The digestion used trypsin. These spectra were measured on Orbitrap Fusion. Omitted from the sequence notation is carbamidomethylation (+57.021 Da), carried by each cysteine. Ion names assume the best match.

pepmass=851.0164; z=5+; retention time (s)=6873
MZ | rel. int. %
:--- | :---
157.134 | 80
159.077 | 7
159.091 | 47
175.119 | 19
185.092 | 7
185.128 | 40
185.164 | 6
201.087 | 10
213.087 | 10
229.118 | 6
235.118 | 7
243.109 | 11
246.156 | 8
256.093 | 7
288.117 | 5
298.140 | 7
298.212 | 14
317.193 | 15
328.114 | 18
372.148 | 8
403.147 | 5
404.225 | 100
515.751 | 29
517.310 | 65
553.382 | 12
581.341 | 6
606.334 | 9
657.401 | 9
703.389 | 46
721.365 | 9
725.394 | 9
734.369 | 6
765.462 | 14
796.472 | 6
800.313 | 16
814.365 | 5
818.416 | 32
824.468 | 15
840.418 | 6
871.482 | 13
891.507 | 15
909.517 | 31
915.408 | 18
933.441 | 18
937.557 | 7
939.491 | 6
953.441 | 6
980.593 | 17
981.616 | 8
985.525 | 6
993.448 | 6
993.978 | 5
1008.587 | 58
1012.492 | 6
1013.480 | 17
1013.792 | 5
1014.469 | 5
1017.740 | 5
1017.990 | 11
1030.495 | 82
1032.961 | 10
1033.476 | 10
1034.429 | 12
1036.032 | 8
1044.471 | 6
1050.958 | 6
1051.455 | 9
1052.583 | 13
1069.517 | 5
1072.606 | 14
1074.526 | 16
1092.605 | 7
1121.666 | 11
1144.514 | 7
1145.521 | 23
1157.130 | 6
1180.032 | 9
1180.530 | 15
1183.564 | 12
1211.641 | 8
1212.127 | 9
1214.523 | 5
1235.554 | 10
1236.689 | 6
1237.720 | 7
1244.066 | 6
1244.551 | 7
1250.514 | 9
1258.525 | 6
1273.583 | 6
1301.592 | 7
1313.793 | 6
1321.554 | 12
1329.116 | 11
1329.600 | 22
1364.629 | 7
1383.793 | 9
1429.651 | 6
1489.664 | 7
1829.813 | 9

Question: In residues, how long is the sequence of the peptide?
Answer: The peptide is 40 residues long.

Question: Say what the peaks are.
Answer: 175.12 = y1 +R; 246.16 = y2 +A; 317.19 = y3 +A; 404.23 = y4 +S; 517.31 = y5 +L; 703.39 = y6 +W; 818.42 = y7 +D; 933.44 = y8 +D; 1030.50 = y9 +P; 515.75 = y9²⁺; 1145.52 = y10 +D; 1273.58 = y11 +Q; 1489.66 = y13 +SE; 1829.81 = y16 +PGW; 915.41 = y16²⁺; 1144.51 = y20²⁺; 1180.03 = y21²⁺ +A; 1244.07 = y22²⁺ +Q; 1329.12 = y24²⁺ +GL; 1364.63 = y25²⁺ +A; 185.13 = b2 +AI; 298.21 = b3 +L; 553.38 = b5 +VR; 765.46 = b7 +PD; 909.52 = b9 +GS; 1008.59 = b10 +V; 1121.67 = b11 +L; 1236.69 = b12 +D; 1074.53 = b31³⁺; 1183.56 = b34³⁺ +PDD; 1012.49 = y9-H2O; 1235.55 = y22-NH3²⁺; 891.51 = b9-H2O; 157.13 = a2; 980.59 = a10; 159.08 = internal-SA; 185.09 = internal-PD-CO; 201.09 = internal-AE; 213.09 = internal-PD; 229.12 = internal-LD; 235.12 = internal-HP; 288.12 = internal-SAE; 328.11 = internal-DPD; 403.15 = internal-DSAE; 159.09 = imm. W; 1180.53 = y21²⁺+i

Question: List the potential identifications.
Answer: AILVRPDGSVLDSAEAGLQASHPHPGWSEQDPDDWLSAAR - confident, 99%

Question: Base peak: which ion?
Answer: The identity of the m/z 404.225 peak is y4: the last 4 residues (SAAR), charge 1+.

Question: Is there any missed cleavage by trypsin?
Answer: It has none.

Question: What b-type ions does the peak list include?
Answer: b2, b3, b5, b7, b9, b10, b11, b12, b31 and b34.